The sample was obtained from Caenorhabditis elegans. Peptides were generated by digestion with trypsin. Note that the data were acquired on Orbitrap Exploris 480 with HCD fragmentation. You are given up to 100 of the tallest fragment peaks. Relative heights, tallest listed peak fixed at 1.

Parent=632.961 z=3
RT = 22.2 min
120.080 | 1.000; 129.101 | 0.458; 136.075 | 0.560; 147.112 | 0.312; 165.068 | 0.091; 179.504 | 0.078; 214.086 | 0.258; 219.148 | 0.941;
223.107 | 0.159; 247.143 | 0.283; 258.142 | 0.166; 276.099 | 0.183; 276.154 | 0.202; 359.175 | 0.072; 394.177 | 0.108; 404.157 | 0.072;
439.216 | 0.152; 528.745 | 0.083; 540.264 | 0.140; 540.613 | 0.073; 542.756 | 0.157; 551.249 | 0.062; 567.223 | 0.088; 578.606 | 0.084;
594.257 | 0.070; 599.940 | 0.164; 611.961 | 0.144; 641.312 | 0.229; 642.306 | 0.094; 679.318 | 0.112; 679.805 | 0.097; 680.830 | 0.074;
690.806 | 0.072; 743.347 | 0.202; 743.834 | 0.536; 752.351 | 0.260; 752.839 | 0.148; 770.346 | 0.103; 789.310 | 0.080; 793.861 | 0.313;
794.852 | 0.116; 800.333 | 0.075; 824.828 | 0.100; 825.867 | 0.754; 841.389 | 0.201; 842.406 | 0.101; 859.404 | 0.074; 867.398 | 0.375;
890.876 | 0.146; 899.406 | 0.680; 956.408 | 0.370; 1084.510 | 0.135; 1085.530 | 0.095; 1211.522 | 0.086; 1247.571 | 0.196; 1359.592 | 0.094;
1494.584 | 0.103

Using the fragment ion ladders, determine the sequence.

The precursor is at m/z 632.961, its charge is 3+, and its neutral mass is 1895.861 Da.

y ions in order from the C-terminus, measured from water plus a proton (19.018):
y1 147.112: +128.094 = K
y2 276.154: +129.042 = E
y3 439.216: +163.062 = Y
y4 540.264: +101.048 = T
y5 641.312: +101.048 = T
y6 770.346: +129.034 = E
y7 841.389: +71.043 = A
y8 956.408: +115.019 = D
y9 1084.510: +128.102 = K
y10 1247.571: +163.061 = Y
From the last y ion up to MH+: 649.30 = an unread stretch

b series (read from the N-terminus; start 1.007, a proton):
b2 247.143: +246.136 = a mass that would fit F + V
b3 394.177: +147.034 = M(+15.99)

Across the two ladders, b 394.177 to the complement of y 1247.571: 256.13 = tentatively Q + Q

These steps get as far as (246.136 Da)M(ox)(256.13 Da)YKDAETTYEK, leaving the gaps open.

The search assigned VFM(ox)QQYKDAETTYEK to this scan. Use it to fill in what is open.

Gap 246.136 -> VF (246.137)
Gap 256.13 -> QQ (256.117)
Its calculated mass is 1895.861 Da, and the precursor gives 1895.861.

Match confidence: almost certain, 99%
Ion assignments:
147.112: y1
276.154: y2
439.216: y3
540.264: y4
641.312: y5
770.346: y6
841.389: y7
956.408: y8
1084.510: y9
542.756: y9^2
1247.571: y10
752.351: y12^2
825.867: y13^2
899.406: y14^2
599.940: y14^3
247.143: b2
394.177: b3
528.745: b8^2
129.101: y1-H2O
258.142: y2-H2O
679.805: y11-NH3^2
743.347: y12-H2O^2
743.834: y12-NH3^2
793.861: y13-CH4SO^2
867.398: y14-CH4SO^2
219.148: a2
276.099: int M(ox)Q
404.157: int M(ox)QQ
567.223: int M(ox)QQY
120.080: F immonium
136.075: Y immonium